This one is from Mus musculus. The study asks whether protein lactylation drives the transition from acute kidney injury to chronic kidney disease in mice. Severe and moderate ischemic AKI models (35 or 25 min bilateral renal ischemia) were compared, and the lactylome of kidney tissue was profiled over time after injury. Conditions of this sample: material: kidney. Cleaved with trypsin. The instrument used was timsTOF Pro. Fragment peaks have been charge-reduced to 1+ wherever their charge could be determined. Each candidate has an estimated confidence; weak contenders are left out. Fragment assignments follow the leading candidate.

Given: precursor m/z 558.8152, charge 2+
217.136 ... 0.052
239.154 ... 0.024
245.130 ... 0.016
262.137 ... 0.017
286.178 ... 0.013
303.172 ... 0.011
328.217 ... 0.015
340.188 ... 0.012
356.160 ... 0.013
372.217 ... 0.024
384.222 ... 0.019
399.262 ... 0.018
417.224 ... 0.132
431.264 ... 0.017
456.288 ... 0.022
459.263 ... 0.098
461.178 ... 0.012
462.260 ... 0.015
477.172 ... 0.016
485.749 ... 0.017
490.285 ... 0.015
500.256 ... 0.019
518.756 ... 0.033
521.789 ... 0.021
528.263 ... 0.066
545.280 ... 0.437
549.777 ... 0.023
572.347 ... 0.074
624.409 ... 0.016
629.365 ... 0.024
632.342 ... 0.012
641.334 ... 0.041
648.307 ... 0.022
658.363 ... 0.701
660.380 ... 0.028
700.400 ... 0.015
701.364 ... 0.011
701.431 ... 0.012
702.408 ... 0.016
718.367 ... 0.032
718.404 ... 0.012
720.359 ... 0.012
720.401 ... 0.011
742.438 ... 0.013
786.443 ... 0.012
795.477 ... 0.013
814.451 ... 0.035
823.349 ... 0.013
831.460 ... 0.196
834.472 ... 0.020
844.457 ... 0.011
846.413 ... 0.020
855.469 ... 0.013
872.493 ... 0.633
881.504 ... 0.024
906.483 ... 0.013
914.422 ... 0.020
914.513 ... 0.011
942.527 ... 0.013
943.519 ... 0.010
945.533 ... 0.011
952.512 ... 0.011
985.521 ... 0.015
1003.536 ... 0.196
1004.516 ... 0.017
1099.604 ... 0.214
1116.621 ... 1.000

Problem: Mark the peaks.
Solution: 303.172 = y2 +QR, 417.224 = y3 +N, 545.280 = y4 +Q, 658.363 = y5 +L, 872.493 = y6 +K[+86.0368], 1003.536 = y7 +M, 245.130 = b2 +LM, 459.263 = b3 +K[+86.0368], 572.347 = b4 +L, 700.400 = b5 +Q, 814.451 = b6 +N, 641.334 = y5-NH3, 855.469 = y6-NH3, 217.136 = a2, 431.264 = a3, 1116.621 = parent

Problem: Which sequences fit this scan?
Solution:
1) LMK[+86.0368]LQNQR | high